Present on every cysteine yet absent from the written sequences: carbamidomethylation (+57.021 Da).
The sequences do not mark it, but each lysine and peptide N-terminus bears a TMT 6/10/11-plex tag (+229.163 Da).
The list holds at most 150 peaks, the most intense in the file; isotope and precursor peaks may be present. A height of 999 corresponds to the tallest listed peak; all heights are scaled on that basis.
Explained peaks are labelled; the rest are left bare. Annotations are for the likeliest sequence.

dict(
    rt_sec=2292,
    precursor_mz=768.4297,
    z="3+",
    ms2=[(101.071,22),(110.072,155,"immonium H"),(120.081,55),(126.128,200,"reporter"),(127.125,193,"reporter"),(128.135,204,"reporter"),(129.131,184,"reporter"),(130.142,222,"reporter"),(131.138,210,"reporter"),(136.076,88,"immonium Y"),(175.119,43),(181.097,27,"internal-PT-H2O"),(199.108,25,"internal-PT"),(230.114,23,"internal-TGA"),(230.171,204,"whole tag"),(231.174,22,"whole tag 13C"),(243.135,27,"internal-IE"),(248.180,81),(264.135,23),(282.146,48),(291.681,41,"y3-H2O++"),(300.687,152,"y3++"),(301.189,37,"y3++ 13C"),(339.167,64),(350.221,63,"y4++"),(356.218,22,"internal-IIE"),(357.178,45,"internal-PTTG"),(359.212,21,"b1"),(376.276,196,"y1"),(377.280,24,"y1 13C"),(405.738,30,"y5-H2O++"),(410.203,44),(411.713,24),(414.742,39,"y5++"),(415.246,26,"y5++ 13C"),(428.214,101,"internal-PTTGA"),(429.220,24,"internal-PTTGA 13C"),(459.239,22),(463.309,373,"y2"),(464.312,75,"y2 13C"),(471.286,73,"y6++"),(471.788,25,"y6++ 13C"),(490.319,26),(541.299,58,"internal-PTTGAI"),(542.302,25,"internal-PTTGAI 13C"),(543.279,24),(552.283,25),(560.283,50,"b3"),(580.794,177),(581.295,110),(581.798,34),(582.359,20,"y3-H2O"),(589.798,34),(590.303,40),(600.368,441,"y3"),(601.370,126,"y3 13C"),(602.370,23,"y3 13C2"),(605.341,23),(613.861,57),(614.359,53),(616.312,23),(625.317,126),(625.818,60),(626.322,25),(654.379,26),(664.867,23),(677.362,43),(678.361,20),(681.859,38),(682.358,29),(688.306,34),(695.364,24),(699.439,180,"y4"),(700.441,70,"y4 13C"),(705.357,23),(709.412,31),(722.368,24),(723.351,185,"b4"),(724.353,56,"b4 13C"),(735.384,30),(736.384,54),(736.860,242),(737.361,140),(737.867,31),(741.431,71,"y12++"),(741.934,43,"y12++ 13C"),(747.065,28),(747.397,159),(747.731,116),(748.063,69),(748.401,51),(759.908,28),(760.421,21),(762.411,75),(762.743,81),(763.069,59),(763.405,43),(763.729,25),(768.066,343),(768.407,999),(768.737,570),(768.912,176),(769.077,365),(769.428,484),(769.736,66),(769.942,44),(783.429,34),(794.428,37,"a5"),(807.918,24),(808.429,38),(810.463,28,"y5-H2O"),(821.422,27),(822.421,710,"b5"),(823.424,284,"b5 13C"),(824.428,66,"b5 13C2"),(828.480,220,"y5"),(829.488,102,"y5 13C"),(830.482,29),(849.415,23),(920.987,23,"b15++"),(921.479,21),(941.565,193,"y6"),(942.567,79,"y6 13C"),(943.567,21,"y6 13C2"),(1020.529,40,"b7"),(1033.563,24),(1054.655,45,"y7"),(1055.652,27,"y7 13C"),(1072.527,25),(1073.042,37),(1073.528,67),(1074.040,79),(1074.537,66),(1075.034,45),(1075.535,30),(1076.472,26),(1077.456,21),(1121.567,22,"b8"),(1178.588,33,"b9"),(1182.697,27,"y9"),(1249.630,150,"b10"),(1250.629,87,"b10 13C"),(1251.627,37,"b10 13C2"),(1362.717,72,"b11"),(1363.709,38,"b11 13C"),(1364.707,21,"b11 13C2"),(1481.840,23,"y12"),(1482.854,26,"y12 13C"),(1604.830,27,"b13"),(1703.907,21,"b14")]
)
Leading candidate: ENSYVPTTGAIIEVHSK (very high)
Explained intensity: 52%; Cleavages seen: 14 of 16; Taxon: Rattus norvegicus

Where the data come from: Species sampled: Rattus norvegicus. Conditions of this sample: material: adenohypophysis; multiplexed conditions: negative control and GnRH (gonadorelin) treated. Proteolysis: trypsin. Fragmentation was carried out by HCD, with Q Exactive HF as the instrument.